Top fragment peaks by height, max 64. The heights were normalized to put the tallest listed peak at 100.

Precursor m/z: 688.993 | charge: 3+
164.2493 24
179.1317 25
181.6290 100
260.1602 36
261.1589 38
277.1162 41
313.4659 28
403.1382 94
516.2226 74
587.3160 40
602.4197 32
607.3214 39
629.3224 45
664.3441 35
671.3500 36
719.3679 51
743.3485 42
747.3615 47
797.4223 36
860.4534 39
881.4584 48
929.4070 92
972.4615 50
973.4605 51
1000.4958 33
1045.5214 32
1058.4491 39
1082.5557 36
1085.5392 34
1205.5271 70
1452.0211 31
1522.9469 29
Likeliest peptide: IGEGSFGVIFEGENILHSC[+57.0215]
Reliability: 0.90
Formula: C91H137N23O30S; Explained intensity: 38%; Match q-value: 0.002; Source protein: Casein kinase I homolog 3 (YCK3, P39962); Residues: 20-38; Organism: Saccharomyces cerevisiae; Termini: one end was not made by the enzyme; Order taken from the database: I1-V8, G12-E13, N14-I15, H17-C19
Peaks accounted for:
403.1382 → y(3)
516.2226 → y(4)
719.3679 → a(8)
743.3485 → y(6)
747.3615 → b(8)
860.4534 → b(9)
929.4070 → y(8)
1058.4491 → y(9)
1205.5271 → y(10)

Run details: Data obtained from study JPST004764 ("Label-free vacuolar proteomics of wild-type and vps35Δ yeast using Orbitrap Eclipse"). Organism: Saccharomyces cerevisiae. Proteins were subjected to digestion with trypsin. MS2 spectra: HCD, acquired on Orbitrap Eclipse.